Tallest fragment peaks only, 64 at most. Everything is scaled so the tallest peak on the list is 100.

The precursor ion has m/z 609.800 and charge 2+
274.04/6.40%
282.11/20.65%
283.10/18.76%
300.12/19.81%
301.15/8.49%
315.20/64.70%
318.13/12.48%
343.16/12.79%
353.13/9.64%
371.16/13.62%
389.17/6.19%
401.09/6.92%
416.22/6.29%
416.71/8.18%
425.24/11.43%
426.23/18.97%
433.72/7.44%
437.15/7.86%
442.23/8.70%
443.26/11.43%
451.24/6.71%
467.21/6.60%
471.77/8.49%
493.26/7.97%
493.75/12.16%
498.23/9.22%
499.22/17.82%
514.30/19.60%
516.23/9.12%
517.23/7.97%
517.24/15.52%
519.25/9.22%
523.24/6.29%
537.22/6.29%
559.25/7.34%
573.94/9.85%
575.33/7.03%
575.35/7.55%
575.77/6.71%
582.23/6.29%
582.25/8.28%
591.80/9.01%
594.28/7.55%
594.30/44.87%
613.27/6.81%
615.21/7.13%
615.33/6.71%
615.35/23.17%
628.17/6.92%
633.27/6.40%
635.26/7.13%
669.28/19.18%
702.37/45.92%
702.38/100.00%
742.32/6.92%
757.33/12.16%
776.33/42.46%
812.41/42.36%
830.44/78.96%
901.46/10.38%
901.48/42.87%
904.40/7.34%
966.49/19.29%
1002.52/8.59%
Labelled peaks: 315.20 = y3; 443.26 = y4; 514.30 = y5; 615.35 = y6; 702.38 = y7; 830.44 = y8; 901.48 = y9; 451.24 = y9++; 1002.52 = y10; 318.13 = b3; 389.17 = b4; 517.23 = b5; 776.33 = b8; 904.40 = b9; 426.23 = y4-NH3; 442.23 = y9-H2O++; 300.12 = b3-H2O; 371.16 = b4-H2O; 499.22 = b5-H2O; 301.15 = int(TAQ)
Candidate peptides:
#1 ESTAQSTAQPAK: very high, 99%
Modifications: none; Bond coverage: 8 of 11; Protein match: Glucan 1,4-beta-glucosidase (CCNA_00839, A0A0H3C7X7); Specificity: one end was not made by the enzyme; Residues the ladder does not order: E1-S2, P10-K12

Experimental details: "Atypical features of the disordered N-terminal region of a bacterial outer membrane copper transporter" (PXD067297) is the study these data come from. Sampled organism(s): Caulobacter vibrioides NA1000. Experimental condition: strain: NA1000; medium: PYE. The proteins were cleaved with trypsin. The instrument used was timsTOF Pro.